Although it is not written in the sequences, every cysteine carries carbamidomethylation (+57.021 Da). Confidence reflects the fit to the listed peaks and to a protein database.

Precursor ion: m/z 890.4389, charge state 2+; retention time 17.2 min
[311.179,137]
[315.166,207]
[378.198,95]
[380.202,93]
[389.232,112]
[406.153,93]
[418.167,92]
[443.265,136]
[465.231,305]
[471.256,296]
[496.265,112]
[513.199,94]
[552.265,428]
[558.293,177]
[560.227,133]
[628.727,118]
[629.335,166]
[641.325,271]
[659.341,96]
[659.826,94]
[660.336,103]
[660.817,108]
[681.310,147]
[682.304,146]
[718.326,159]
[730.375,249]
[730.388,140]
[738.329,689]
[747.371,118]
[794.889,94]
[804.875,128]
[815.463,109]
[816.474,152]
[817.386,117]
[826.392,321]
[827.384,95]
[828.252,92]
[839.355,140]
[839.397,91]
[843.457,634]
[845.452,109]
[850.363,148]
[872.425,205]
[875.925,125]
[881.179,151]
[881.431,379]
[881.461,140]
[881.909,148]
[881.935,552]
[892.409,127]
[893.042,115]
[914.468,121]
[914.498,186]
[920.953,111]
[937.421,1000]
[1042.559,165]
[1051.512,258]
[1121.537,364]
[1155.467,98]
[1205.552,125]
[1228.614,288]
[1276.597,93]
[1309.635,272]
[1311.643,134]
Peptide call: KGEGVSTAIAQGESSSGSK 0.99
Precursor mass error: -0.8 ppm | Explained intensity: 61% | Backbone bonds with an ion: 14 of 18 | Observed mass: 1778.863 Da | Residues whose order the peaks leave open: G2-E3, G4-V5, S16-S18
What each peak is:
315.166 b3
378.198 y4
443.265 a5
465.231 y5
471.256 b5
552.265 y6
558.293 b6
641.325 b7-H2O
659.341 b7
681.310 y7
730.375 b8
738.329 y8
815.463 a9
817.386 b18++
826.392 y18++
843.457 b9
881.431 p-H2O++
881.935 p-NH3++
914.498 b10
937.421 y10
1042.559 b11
1121.537 y12
1205.552 y13-NH3
1228.614 b13
1309.635 y14

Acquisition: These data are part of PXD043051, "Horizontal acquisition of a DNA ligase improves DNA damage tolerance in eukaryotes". Taxonomy: Adineta vaga. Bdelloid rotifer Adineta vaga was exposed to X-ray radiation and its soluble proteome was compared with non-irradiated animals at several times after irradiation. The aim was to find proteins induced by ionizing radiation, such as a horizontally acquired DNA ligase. Experimental condition: material: whole animal soluble protein extract. Proteolysis: trypsin. MS/MS acquired on timsTOF Pro.